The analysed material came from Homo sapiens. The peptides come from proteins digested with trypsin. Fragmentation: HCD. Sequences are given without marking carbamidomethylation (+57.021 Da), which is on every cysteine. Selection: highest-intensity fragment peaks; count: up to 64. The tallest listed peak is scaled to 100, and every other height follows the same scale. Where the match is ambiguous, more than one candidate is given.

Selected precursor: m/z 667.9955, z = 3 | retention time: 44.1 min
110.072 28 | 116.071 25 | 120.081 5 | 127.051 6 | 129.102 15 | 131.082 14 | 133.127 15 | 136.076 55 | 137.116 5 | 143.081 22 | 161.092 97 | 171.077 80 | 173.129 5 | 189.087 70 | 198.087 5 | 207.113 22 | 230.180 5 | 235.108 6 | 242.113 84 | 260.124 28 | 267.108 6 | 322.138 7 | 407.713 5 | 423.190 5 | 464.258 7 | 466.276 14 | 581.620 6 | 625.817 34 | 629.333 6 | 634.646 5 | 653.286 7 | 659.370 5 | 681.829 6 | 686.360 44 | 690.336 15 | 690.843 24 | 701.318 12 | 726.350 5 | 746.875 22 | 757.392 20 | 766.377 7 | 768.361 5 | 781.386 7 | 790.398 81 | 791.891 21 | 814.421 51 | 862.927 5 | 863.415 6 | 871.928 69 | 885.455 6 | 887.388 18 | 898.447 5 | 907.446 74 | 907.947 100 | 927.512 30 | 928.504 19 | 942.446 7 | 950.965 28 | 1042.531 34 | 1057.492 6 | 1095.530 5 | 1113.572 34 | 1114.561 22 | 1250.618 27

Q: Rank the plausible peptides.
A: TSAYSLEHADLGAGYYRK (confident)

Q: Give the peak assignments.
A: 907.95: y16²⁺ 13C, 161.09: a2, 242.11: b3-H2O, 790.40: y14²⁺, 171.08: b2-H2O, 907.45: y16²⁺, 189.09: b2, 871.93: y15²⁺, 136.08: imm Y, 814.42: y7, 686.36: y5, 1113.57: y10, 625.82: y11²⁺, 1042.53: y9, 927.51: y8, 110.07: imm H, 950.97: y17²⁺, 260.12: b3, 1250.62: y11, 690.84: y12²⁺ 13C, 746.88: y13²⁺, 207.11: int(AY-CO), 757.39: y6, 690.34: y12²⁺, 129.10: y1-H2O, 466.28: y3, 322.14: int(SAY), 781.39: y14-H2O²⁺, 464.26: y8²⁺, 942.45: b9-H2O, 629.33: y4, 267.11: int(EH), 681.83: y12-NH3²⁺, 235.11: int(AY), 581.62: y15³⁺, 863.42: y15-NH3²⁺, 862.93: y15-H2O²⁺, 407.71: y7²⁺, 898.45: y16-H2O²⁺, 423.19: b4